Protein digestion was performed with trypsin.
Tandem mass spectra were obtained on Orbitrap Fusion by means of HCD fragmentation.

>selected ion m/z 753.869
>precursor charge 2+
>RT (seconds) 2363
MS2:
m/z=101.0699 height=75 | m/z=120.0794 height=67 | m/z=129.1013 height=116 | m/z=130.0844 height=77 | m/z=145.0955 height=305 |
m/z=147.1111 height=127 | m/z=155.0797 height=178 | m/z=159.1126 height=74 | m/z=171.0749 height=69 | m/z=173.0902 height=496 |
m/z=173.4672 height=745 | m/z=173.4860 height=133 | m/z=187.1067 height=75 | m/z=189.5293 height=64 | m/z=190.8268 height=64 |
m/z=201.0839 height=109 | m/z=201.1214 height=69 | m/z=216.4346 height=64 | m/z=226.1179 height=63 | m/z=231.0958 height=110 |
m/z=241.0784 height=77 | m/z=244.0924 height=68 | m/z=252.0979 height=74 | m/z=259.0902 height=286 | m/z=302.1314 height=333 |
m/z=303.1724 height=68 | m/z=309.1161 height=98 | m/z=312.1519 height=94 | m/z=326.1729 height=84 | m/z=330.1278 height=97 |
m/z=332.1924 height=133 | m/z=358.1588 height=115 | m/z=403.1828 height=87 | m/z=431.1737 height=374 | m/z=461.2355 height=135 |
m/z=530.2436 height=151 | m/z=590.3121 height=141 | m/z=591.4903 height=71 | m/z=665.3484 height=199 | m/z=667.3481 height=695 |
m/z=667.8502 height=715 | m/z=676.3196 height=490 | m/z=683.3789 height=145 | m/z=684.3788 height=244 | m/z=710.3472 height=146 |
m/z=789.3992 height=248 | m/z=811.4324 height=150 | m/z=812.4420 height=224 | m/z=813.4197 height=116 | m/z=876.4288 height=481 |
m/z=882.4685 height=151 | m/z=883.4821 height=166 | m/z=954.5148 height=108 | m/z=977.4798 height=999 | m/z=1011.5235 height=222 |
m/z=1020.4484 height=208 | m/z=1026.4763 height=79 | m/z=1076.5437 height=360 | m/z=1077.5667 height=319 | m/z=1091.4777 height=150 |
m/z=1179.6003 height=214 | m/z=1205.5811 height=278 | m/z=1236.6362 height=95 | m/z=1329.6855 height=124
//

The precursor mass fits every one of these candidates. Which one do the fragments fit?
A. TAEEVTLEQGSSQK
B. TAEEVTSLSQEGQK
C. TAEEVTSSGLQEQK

B.

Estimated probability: 0.99
Identified fragments: 977.4798 -> y9; 173.0902 -> b2; 676.3196 -> y6; 876.4288 -> y8; 431.1737 -> b4; 1076.5437 -> y10; 302.1314 -> b3; 145.0955 -> a2; 259.0902 -> internal EE; 1205.5811 -> y11; 789.3992 -> y7; 155.0797 -> b2-H2O; 530.2436 -> b5; 461.2355 -> y4; 332.1924 -> y3; 147.1111 -> y1; 129.1013 -> y1-H2O; 358.1588 -> internal EEV; 231.0958 -> internal EE-CO; 201.0839 -> internal AE; 330.1278 -> internal AEE; 130.0844 -> y1-NH3; 241.0784 -> internal EE-H2O; 101.0699 -> imm Q; 201.1214 -> internal VT